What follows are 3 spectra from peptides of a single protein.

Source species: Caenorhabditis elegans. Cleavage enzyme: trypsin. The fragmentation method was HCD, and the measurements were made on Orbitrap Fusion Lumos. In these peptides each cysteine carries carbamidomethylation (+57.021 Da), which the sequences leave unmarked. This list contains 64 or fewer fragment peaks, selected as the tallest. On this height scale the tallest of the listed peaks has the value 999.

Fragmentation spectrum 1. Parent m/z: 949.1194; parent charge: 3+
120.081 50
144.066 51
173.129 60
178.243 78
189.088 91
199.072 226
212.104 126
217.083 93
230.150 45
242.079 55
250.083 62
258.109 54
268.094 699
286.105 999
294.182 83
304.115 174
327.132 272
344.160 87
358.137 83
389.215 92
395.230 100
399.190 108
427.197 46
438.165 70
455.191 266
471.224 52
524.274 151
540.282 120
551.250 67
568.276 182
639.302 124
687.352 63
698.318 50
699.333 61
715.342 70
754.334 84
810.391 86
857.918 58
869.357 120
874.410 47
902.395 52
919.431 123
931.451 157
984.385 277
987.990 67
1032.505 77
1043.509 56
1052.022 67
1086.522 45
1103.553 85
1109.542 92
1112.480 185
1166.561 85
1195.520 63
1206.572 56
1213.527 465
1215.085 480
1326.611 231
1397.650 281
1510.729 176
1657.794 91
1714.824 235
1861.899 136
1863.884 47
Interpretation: DTSLPNDQLFGFLAITKDDDDETFK, 99%
Fragment ions:
y(2) 294.182
y(3) 395.230
y(4) 524.274
y(5) 639.302
y(6) 754.334
y(7) 869.357
y(8) 984.385
y(9) 1112.480
y(10) 1213.527
y(11) 1326.611
y(12) 1397.650
y(12)²⁺ 699.333
y(13) 1510.729
y(14) 1657.794
y(15) 1714.824
y(15)²⁺ 857.918
y(16) 1861.899
y(16)²⁺ 931.451
y(17)²⁺ 987.990
y(18)²⁺ 1052.022
y(19)²⁺ 1109.542
y(20)²⁺ 1166.561
y(21)²⁺ 1215.085
b(2) 217.083
b(3) 304.115
y(10)-H2O 1195.520
y(18)-NH3²⁺ 1043.509
y(21)-NH3²⁺ 1206.572
b(2)-H2O 199.072
b(3)-H2O 286.105
b(4)-H2O 399.190
a(2) 189.088
int. PN 212.104
int. TK 230.150
int. PND 327.132
int. NDQ 358.137
int. PNDQ 455.191
int. NDQL 471.224
int. PNDQL 568.276
int. PNDQLF 715.342
imm F 120.081

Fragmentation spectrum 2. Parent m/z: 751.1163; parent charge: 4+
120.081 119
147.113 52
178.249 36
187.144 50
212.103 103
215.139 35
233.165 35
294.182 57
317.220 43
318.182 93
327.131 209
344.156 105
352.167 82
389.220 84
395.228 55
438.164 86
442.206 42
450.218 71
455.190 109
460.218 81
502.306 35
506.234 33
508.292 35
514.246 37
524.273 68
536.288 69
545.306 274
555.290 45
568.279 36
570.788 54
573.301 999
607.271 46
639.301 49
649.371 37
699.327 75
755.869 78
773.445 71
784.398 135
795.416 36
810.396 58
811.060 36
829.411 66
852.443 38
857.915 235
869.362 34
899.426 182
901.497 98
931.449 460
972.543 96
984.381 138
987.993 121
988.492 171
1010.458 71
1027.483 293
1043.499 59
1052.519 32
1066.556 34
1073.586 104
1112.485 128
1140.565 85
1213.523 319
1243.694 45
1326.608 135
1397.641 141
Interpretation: RDTSLPNDQLFGFLAITKDDDDETFK, 99%
Fragment ions:
y(1) 147.113
y(2) 294.182
y(3) 395.228
y(4) 524.273
y(5) 639.301
y(7) 869.362
y(8) 984.381
y(9) 1112.485
y(10) 1213.523
y(10)²⁺ 607.271
y(11) 1326.608
y(12) 1397.641
y(12)²⁺ 699.327
y(13)²⁺ 755.869
y(14)²⁺ 829.411
y(15)²⁺ 857.915
y(16)²⁺ 931.449
y(17)²⁺ 987.993
y(21)³⁺ 810.396
b(4) 460.218
b(5) 573.301
b(7) 784.398
b(8) 899.426
b(8)²⁺ 450.218
b(9) 1027.483
b(9)²⁺ 514.246
b(10) 1140.565
b(10)²⁺ 570.788
y(18)-NH3²⁺ 1043.499
b(4)-H2O 442.206
b(5)-H2O 555.290
b(9)-NH3 1010.458
a(5) 545.306
int. IT-CO 187.144
int. PN 212.103
int. IT 215.139
int. LFG 318.182
int. PND 327.131
int. FGF 352.167
int. QLF 389.220
int. PNDQ 455.190
int. PNDQL 568.279
imm F 120.081
y(17)²⁺+i 988.492

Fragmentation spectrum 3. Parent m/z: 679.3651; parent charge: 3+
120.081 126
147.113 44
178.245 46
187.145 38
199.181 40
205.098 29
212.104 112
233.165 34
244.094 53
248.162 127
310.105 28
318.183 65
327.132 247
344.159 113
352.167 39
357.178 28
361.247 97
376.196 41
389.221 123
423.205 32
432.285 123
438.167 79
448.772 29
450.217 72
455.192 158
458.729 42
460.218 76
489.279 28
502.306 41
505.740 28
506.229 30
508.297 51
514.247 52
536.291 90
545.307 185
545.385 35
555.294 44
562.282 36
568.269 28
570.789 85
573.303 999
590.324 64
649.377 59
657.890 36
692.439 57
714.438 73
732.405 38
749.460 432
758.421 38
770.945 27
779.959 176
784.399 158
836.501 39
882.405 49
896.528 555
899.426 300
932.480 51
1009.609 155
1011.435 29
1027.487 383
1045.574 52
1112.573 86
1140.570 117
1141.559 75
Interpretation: RDTSLPNDQLFGFLAITK, 99%
Fragment ions:
y(1) 147.113
y(2) 248.162
y(3) 361.247
y(4) 432.285
y(6) 692.439
y(7) 749.460
y(8) 896.528
y(8)²⁺ 448.772
y(9) 1009.609
y(13)²⁺ 732.405
b(4) 460.218
b(5) 573.303
b(7) 784.399
b(8) 899.426
b(8)²⁺ 450.217
b(9) 1027.487
b(9)²⁺ 514.247
b(10) 1140.570
b(10)²⁺ 570.789
b(5)-H2O 555.294
b(8)-NH3 882.405
b(10)-NH3²⁺ 562.282
a(5) 545.307
a(10) 1112.573
int. FG 205.098
int. PN 212.104
int. DQ 244.094
int. LFG 318.183
int. PND 327.132
int. FGF 352.167
int. DQL 357.178
int. QLF 389.221
int. PNDQ 455.192
imm F 120.081

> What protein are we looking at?
PERMeable eggshell (perm-4, O44144).

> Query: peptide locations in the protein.
RDTSLPNDQLFGFLAITK (133-150), RDTSLPNDQLFGFLAITKDDDDETFK (133-158), DTSLPNDQLFGFLAITKDDDDETFK (134-158).

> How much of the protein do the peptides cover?
The coverage comes to 26 of 331 residues, or 8%.